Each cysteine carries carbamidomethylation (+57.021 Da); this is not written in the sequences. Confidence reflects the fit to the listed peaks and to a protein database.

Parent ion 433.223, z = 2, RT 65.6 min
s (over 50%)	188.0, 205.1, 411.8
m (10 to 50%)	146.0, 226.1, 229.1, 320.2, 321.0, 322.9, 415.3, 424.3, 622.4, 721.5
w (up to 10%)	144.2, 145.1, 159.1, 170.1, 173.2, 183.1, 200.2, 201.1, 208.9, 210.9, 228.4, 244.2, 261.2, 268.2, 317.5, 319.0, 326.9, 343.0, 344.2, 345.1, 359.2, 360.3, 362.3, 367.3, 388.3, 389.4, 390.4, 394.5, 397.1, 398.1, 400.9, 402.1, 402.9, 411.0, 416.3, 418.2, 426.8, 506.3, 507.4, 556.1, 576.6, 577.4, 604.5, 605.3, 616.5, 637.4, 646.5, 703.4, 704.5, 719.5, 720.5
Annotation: 261.2 y2, 360.3 y3, 622.4 y5, 721.5 y6, 145.1 b1, 506.3 b4, 719.5 b6, 226.1 b2-H2O, 424.3 precursor-H2O²⁺, 720.5 b6+i
Suggested sequence: [Carbamyl]-TVDFVNK
Match confidence: 90%
Modified residues: carbamylation on the N-terminus
Elemental formula: C38H60N10O13
Share of listed intensity explained: 18%
Species: Bacillus subtilis

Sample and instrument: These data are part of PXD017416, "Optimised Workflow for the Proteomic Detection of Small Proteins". The sample originates from Bacillus subtilis subsp. subtilis str. 168. Sample conditions: strain: 168 trp+; material: cells; extract: Lys-C digest; method: LTQ Orbitrap Elite, CID. Tandem mass spectra were obtained by CID. The fragment scans are low resolution (about ±0.5 m/z).